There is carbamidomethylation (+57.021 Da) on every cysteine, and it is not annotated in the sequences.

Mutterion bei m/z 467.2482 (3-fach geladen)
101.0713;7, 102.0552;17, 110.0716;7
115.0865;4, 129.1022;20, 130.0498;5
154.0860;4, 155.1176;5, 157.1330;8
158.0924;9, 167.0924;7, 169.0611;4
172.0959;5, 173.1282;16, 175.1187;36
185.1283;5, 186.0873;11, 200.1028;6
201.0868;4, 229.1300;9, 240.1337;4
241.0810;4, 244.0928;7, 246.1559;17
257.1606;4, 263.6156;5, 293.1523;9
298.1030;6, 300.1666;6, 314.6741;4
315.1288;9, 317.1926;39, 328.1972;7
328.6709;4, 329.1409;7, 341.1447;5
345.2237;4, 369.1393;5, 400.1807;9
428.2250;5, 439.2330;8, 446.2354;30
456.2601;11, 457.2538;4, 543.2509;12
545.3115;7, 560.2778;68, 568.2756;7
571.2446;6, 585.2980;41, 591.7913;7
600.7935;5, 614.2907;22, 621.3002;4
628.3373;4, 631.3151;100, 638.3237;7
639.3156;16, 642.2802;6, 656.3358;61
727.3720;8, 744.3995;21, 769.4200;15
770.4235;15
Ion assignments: y6 (631.3151), y5 (560.2778), b6 (656.3358), b5 (585.2980), y3 (317.1926), y1 (175.1187), y4 (446.2354), y6-17 (614.2907), y7 (744.3995), E immonium (102.0552), y2 (246.1559), b6-17 (639.3156), b7 (769.4200), y5-17 (543.2509), int. AN (186.0873), b4 (456.2601), y2-17 (229.1300), b5^2 (293.1523), int. ANE (315.1288), y1-17 (158.0924), int. AQEA (400.1807), b4-17 (439.2330), int. AI-28 (157.1330), y7-17 (727.3720), b6-18 (638.3237), Q immonium (101.0713), b5-17 (568.2756), b3 (328.1972), int. NE (244.0928), int. QA (200.1028), y3-17 (300.1666), y4-18 (428.2250), int. AI (185.1283), b6^2 (328.6709), b2-17 (240.1337), a6 (628.3373), b2 (257.1606), int. EA (201.0868)
Matches:
  KQAQEAIANEAAR 99%
Modified residues: none; Calculated monoisotopic mass: 1398.7215 Da; Backbone bonds with an ion: 11 of 12; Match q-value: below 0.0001; Organism: Amycolatopsis mediterranei; Order not fixed by the main ion series: K1-Q2

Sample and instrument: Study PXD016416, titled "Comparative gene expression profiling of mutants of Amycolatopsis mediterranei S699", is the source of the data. Sampled organism(s): Amycolatopsis mediterranei S699. Experimental condition: material: cells. Digestion: trypsin. Measurements were performed with Q Exactive as the instrument.